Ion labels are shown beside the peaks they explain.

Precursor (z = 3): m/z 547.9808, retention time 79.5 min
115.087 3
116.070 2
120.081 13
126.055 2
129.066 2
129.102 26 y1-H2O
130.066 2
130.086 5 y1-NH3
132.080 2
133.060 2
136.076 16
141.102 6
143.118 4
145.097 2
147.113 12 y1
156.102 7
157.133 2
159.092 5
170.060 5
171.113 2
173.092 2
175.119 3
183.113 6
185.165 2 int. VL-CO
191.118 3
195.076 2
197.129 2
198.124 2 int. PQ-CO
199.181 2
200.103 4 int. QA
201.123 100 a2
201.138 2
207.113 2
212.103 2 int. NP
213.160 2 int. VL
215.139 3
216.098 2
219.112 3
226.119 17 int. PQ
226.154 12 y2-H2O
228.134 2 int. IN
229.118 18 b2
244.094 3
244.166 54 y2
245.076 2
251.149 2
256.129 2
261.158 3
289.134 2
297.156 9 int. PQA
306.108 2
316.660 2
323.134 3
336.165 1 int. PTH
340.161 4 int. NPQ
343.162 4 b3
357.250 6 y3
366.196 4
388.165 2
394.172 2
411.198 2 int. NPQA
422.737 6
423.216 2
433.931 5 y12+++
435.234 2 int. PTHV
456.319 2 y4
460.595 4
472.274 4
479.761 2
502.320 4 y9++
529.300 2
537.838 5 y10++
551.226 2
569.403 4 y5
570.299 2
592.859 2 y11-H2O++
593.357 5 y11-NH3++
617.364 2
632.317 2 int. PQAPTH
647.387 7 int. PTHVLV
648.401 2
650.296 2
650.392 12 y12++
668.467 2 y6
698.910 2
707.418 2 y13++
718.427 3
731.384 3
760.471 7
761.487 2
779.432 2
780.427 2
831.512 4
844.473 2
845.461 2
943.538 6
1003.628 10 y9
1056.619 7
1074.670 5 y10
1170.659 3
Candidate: DINPQAPTHVLVIPK
ID confidence: 0.99
Other contenders: n/a
Chemical formula: C75H124N20O21
Monoisotopic mass: 1640.9250 Da
Precursor mass error: -2.7 ppm
Matched intensity: 63%
Backbone bonds with an ion: 10 of 14
Neutral mass: 1640.921 Da

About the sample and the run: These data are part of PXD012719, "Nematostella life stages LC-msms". Taxonomy: Nematostella vectensis. Digestion enzyme: trypsin. How were the spectra acquired? On Q Exactive, using HCD.